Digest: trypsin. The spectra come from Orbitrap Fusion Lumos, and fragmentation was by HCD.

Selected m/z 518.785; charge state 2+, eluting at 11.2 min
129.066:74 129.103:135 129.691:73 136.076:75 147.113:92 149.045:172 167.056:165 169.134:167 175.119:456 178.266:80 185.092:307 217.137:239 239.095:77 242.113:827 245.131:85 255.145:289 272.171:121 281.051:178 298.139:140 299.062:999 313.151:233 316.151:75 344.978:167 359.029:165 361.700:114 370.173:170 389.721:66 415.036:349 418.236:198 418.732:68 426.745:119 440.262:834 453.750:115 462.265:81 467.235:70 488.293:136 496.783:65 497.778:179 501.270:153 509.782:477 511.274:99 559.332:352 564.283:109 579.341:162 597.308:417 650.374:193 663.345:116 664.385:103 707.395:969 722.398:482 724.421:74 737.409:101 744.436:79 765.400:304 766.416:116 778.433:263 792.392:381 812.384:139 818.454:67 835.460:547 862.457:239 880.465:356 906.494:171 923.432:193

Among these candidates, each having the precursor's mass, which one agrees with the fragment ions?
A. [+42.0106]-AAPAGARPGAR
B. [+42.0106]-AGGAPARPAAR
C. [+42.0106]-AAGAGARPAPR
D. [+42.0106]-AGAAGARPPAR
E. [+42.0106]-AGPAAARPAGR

Candidate C: [+42.0106]-AAGAGARPAPR. b and y ion matches: 5 for A, 3 for B, 13 for C, 9 for D and 3 for E.

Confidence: near certain
Fragment assignments:
m/z 129.07: int AG
m/z 175.12: y1+
m/z 185.09: b2+
m/z 242.11: b3+
m/z 255.15: y2-NH3+
m/z 272.17: y2+
m/z 313.15: b4+
m/z 370.17: b5+
m/z 389.72: y8-NH3++
m/z 418.24: y9-NH3++
m/z 426.75: y9++
m/z 440.26: y4+
m/z 453.75: y10-NH3++
m/z 462.27: y10++
m/z 509.78: prec-H2O++
m/z 579.34: y5-NH3+
m/z 597.31: b7+
m/z 650.37: y6-NH3+
m/z 707.40: y7-NH3+
m/z 724.42: y7+
m/z 737.41: a9+
m/z 765.40: b9+
m/z 778.43: y8-NH3+
m/z 835.46: y9-NH3+
m/z 862.46: b10+
m/z 906.49: y10-NH3+
Probably co-isolated: DSLYAQGKR, 2+, precursor 519.27. Ions: b3+ 316.15, y4+ 488.29, y5+ 559.33, y6+ 722.40